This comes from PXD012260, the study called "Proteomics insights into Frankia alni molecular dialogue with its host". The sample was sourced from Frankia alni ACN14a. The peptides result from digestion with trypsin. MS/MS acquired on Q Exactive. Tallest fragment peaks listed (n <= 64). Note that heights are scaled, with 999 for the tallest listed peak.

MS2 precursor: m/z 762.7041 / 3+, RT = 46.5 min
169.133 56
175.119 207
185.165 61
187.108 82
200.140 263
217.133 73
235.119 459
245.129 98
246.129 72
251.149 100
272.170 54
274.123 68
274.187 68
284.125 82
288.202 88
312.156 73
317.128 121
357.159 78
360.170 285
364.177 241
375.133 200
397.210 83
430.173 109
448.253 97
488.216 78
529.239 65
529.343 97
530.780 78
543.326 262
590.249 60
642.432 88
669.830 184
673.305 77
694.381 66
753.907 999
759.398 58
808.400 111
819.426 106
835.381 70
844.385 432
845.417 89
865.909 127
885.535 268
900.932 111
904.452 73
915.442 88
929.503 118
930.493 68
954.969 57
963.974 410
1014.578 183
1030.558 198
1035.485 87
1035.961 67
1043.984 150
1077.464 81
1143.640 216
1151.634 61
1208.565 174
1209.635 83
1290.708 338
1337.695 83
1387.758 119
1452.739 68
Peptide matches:
- AKC(cam)PVDYDEGHEGWIQILR (firm)
Modified residues: carbamidomethylation on C3 | Molecular formula: C101H152N28O31S | Monoisotopic mass: 2285.0899 Da | Taxon: Frankia alni | Residues whose order the peaks leave open: A1-K2, E9-G10, G13-W14, Q16-I17
Fragment matches: {"y1": 175.119, "b2": 200.140, "y2": 288.202, "PVD internal": 312.156, "C(cam)PV internal": 357.159, "b3": 360.170, "y4": 529.343, "PVDYD internal": 590.249, "y5": 642.432, "y13^2": 808.400, "y14^2": 865.909, "y7": 885.535, "y15^2": 915.442, "y16-18^2": 954.969, "y16^2": 963.974, "y8": 1014.578, "y17-17^2": 1035.485, "y17^2": 1043.984, "y9": 1151.634, "y11": 1337.695, "y12": 1452.739}